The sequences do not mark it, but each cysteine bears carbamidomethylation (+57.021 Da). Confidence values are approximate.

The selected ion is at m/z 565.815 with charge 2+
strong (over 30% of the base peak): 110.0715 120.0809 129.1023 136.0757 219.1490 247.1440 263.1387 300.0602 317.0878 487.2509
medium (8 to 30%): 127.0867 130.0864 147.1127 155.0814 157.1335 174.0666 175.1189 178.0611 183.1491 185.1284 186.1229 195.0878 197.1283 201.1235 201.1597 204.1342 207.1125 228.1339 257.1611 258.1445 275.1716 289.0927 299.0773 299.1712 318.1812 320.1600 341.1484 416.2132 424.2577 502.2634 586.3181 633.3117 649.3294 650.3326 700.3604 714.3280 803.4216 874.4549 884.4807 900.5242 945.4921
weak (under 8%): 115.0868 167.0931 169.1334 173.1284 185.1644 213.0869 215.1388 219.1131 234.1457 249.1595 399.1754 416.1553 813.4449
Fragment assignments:
y1: 147.1127
y2: 275.1716
y4: 487.2509
y5: 586.3181
y6: 700.3604
y7: 813.4449
y8: 884.4807
b2: 247.1440
b3: 318.1812
y1-H2O: 129.1023
y1-NH3: 130.0864
y2-H2O: 257.1611
y2-NH3: 258.1445
a2: 219.1490
AIN internal: 299.1712
PDQ internal: 341.1484
INVP internal: 424.2577
imm(F): 120.0809
Interpretation: VFAINVPDQK, 0.99
Chemical formula: C52H83N13O15
Monoisotopic mass: 1129.6132 Da
Intensity explained: 41%
Cleavages seen: 7 of 9
Measured neutral mass: 1129.615 Da
Residues whose order the peaks leave open: V1-F2, P7-D8

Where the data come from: Species listed for the study: Spodoptera frugiperda and Trichoplusia ni. Sample conditions: strain: Sf21; material: cells; extract: tryptic peptides, high pH reversed-phase prefractionated; method: MaxQuant Andromeda peak list, HCD FTMS. Proteolysis was carried out with trypsin. These are deconvoluted peaks, so an ion of higher charge, the precursor included, can appear at its 1+ m/z.